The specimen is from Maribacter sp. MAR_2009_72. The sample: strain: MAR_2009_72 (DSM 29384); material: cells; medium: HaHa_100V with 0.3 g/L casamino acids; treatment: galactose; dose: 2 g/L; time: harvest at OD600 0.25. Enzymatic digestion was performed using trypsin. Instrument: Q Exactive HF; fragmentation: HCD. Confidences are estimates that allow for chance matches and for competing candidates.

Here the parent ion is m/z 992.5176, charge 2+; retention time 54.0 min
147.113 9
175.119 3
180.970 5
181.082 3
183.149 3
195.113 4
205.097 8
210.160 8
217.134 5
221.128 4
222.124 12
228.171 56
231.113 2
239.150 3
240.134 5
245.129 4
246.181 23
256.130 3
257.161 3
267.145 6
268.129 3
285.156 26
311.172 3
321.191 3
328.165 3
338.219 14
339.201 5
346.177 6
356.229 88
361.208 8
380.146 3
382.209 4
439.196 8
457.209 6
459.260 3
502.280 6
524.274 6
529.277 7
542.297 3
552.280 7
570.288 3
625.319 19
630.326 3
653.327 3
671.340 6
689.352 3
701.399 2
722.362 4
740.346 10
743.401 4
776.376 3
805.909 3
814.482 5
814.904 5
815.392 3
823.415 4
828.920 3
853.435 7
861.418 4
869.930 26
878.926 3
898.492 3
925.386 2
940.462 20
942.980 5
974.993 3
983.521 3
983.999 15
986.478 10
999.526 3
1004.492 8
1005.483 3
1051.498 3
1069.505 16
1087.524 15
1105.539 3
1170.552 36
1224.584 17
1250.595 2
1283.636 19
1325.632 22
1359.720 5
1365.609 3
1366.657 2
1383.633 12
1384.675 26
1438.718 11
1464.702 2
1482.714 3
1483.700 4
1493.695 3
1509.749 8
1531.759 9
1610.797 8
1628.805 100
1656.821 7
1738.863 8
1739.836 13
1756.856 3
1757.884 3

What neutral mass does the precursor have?
1983.021 Da, the result of (m/z minus 1.00728) times 2.

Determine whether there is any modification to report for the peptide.
None to report.

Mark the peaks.
1628.805 y14+
356.229 b3+
228.171 b2+
1170.552 y10+
869.930 b15++
1384.675 y12+
246.181 y2+
940.462 y8+
625.319 y5+
1283.636 y11+
1069.505 y9+
983.999 prec-NH3++
338.219 b3-H2O+
1739.836 y15-NH3+
740.346 y6+
147.113 y1+
1531.759 y13+
361.208 y3+
210.160 b2-H2O+
1610.797 y14-H2O+
1738.863 b15+
853.435 y7+
524.274 y4+
346.177 internal-PFT
217.134 internal-PF-CO
814.904 y14++
1359.720 b12+
339.201 b3-NH3+
814.482 b7+
942.980 y16++
861.418 b15-NH3++
245.129 internal-PF
257.161 internal-KQ
328.165 internal-PFT-H2O
1756.856 y15+
1051.498 y9-H2O+
689.352 internal-PFTLTE
983.521 prec-H2O++
380.146 internal-DTY
459.260 internal-PFTL
701.399 b6+

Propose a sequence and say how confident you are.
VKQPFTLTESLDTYDVK (prob. 99%)
Looks chimeric with: AGTVFALTHTYTGYPMVR, 2+, precursor 993.00. Ions: y1+ 175.119, y4+ 502.280, y6+ 722.362, y7+ 823.415, y8+ 986.478, b10+ 999.526, y9+ 1087.524, y10+ 1224.584, y11+ 1325.632, y12+ 1438.718, y13+ 1509.749, y14+ 1656.821